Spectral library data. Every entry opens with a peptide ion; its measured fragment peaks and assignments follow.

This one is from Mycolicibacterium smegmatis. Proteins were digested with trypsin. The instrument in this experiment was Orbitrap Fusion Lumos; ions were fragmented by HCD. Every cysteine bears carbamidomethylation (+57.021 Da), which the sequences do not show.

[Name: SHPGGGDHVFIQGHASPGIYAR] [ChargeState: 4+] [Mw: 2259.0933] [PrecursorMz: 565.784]
> 175.118; 73 y1
> 187.071; 83
> 195.086; 83 int(GH)
> 197.102; 122 a2
> 205.095; 69
> 208.071; 92
> 225.097; 884 b2
> 232.539; 66
> 262.139; 160
> 304.109; 68
> 325.052; 80
> 338.691; 103 y6(2+)
> 343.206; 143
> 373.153; 206 b8(2+)
> 400.161; 91
> 408.188; 111
> 422.699; 97
> 449.691; 138
> 486.253; 122 y9(2+)
> 496.219; 112 b10(2+)
> 521.210; 111 int(PGGGDH)
> 578.785; 105 y11(2+)
> 582.332; 110
> 587.790; 153
> 610.292; 518
> 676.376; 432 y6
> 679.338; 999 y20(3+)
> 697.324; 676
> 708.870; 219 y13(2+)
> 758.907; 97
> 763.404; 261 y7
> 787.465; 100
> 826.933; 100 y15(2+)
> 834.440; 221 y8
> 844.391; 155
> 958.435; 328
> 970.473; 160
> 1028.510; 90 y10
Estimated probability: 0.90

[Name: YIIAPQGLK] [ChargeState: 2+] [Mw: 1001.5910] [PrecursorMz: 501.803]
> 129.102; 59 y1-18
> 136.075; 456 imm. Y
> 143.117; 30
> 157.133; 34
> 178.223; 33
> 199.180; 106 int(II-28)
> 227.175; 29 int(II)
> 249.159; 999 a2
> 271.667; 39 y5(2+)
> 277.154; 315 b2
> 317.218; 63 y3
> 390.239; 31 b3
> 396.223; 46 int(PQGL)
> 467.260; 31
> 483.180; 23
> 504.276; 38
> 542.328; 411 y5
> 613.365; 270 y6
> 700.395; 30
> 726.448; 745 y7
> 776.370; 145
> 839.529; 28 y8
Estimated probability: 0.99